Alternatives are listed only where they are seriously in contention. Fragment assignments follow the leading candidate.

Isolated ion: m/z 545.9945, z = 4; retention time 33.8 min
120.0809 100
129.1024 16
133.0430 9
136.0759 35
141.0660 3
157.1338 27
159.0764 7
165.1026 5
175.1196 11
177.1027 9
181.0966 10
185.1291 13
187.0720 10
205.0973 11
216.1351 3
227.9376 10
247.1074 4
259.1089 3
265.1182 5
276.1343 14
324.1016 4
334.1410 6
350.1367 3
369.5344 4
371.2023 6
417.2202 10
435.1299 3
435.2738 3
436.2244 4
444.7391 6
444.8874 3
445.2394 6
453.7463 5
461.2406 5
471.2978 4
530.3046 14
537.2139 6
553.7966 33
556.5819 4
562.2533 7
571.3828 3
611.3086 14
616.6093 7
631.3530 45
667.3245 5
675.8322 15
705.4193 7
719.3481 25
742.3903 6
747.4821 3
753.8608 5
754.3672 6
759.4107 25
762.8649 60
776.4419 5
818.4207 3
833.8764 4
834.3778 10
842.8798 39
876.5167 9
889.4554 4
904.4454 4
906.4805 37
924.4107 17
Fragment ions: 175.1196 y1, 461.2406 y7++, 553.7966 y9++, 369.5344 y9+++, 611.3086 y10++, 675.8322 y11++, 719.3481 y12++, 762.8649 y13++, 842.8798 y14++, 562.2533 y14+++, 924.4107 y15++, 616.6093 y15+++, 205.0973 b2, 334.1410 b3, 904.4454 y7-NH3, 667.3245 y11-NH3++, 753.8608 y13-H2O++, 833.8764 y14-H2O++, 177.1027 a2, 159.0764 int(GE-CO), 187.0720 int(GE), 324.1016 int(YC[Carbamidomethyl]), 350.1367 int(GEY), 120.0809 Imm-F, 133.0430 Imm-C(cam), 136.0759 Imm-Y, 754.3672 y13-H2O++ iso1
Hits:
  FGEYC[Carbamidomethyl]SSEDGKGREWFAR [high]
Modified residues: carbamidomethylation on C5
Error: +4.9 ppm
Cleavages seen: 10 of 17
Protein match: Uncharacterized protein KIAA0513 homolog isoform X1 (Kiaa0513, A0AAX6SRH2)
Protein's organism: Heterocephalus glaber
Precursor neutral mass: 2179.949 Da
Residues the ladder does not order: F1-G2, G10-K11, G12-A17
Likely co-fragmented peptide: AIFQTIQNR/2 at m/z 545.81, with 185.1291 b2, 417.2202 y3, 530.3046 y4, 631.3530 y5, 759.4107 y6, 906.4805 y7

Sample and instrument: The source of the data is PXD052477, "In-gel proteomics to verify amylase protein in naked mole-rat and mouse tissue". The study covers Mus musculus and Heterocephalus glaber. Sample details: extract: in-gel tryptic digest. The sample was digested using trypsin. MS2 spectra: HCD, acquired on Orbitrap Exploris 480.